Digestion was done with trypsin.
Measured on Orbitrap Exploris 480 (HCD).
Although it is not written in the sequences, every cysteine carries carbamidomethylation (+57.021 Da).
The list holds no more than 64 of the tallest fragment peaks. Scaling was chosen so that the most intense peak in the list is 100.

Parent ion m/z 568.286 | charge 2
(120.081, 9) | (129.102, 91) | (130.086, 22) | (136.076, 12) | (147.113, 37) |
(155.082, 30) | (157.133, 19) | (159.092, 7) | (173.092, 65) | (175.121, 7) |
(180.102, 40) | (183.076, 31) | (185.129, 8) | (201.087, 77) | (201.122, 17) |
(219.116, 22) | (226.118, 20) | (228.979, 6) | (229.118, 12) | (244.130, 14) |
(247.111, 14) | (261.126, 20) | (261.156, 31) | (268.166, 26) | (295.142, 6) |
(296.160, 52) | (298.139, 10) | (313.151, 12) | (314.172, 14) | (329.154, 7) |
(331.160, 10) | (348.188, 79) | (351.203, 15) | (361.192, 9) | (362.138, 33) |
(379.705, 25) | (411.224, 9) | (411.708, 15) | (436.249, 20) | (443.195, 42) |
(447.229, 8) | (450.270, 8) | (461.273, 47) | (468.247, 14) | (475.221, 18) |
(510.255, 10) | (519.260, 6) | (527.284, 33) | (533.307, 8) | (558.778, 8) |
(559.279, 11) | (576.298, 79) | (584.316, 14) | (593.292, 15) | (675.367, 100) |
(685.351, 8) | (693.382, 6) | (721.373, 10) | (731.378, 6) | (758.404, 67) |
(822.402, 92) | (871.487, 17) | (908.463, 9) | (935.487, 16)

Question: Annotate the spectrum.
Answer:
y1 147.11
y2 261.16
y3 348.19
y4 461.27
y5 576.30
y6 675.37
y7 822.40
y7(2+) 411.71
y8 935.49
y8(2+) 468.25
b2 201.09
b3 314.17
y1-H2O 129.10
y1-NH3 130.09
y2-NH3 244.13
y3-NH3 331.16
y7-CH4SO 758.40
y7-CH4SO(2+) 379.71
y8-CH4SO 871.49
y8-CH4SO(2+) 436.25
b2-H2O 183.08
b3-H2O 296.16
b4-H2O 443.20
a2 173.09
prec-H2O(2+) 559.28
int AI-CO 157.13
int AI 185.13
int IS 201.12
int M[Oxidation]V-CO 219.12
int DI 229.12
int M[Oxidation]V 247.11
int IM[Oxidation] 261.13
int M[Oxidation]VD 362.14
int IM[Oxidation]VD 475.22

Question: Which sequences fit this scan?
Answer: EAIM[Oxidation]VDISNK
How sure: 99%